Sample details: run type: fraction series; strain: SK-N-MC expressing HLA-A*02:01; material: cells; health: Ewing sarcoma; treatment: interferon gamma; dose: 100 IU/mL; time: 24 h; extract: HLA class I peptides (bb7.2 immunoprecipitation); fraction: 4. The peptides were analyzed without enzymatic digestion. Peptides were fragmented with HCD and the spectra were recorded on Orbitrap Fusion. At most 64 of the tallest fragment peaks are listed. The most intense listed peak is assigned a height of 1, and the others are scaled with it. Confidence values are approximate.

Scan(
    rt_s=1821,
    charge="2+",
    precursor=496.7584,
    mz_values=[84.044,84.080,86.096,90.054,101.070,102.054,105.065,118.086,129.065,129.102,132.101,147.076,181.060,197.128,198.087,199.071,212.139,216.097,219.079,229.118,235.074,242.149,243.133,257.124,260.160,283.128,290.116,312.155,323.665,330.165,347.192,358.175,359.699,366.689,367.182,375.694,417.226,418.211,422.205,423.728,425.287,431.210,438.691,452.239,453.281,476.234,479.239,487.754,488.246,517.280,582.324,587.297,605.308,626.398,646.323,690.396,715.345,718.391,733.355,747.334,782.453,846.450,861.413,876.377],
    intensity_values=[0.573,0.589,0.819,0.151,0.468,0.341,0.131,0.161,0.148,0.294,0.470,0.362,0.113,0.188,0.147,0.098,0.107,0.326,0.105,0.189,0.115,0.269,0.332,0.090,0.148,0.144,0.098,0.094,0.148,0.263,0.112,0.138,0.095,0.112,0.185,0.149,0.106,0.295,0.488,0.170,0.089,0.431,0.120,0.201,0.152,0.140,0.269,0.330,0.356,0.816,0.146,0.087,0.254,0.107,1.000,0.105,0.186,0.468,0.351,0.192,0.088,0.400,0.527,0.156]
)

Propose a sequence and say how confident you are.
KM(ox)AAVESQL (0.99)

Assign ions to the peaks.
- 132.101: y1+ +L
- 260.160: y2+ +Q
- 347.192: y3+ +S
- 476.234: y4+ +E
- 418.211: b4+
- 517.280: b5+ +V
- 646.323: b6+ +E
- 323.665: b6++
- 733.355: b7+ +S
- 367.182: b7++
- 861.413: b8+ +Q
- 431.210: b8++
- 242.149: y2-H2O+
- 243.133: y2-NH3+
- 330.165: y3-NH3+
- 212.139: b2-CH4SO+
- 453.281: b5-CH4SO+
- 582.324: b6-CH4SO+
- 715.345: b7-H2O+
- 358.175: b7-H2O++
- 422.205: b8-H2O++
- 487.754: p-H2O++
- 488.246: p-NH3++
- 198.087: internal SQ-H2O
- 216.097: internal SQ
- 219.079: internal M(ox)A
- 229.118: internal VE
- 290.116: internal M(ox)AA
- 84.044: immonium E-H2O
- 84.080: immonium K-NH3
- 86.096: immonium L/I
- 101.070: immonium Q
- 102.054: immonium E

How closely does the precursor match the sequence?
The calculated m/z comes out at 496.7577, for an error of +1.4 ppm.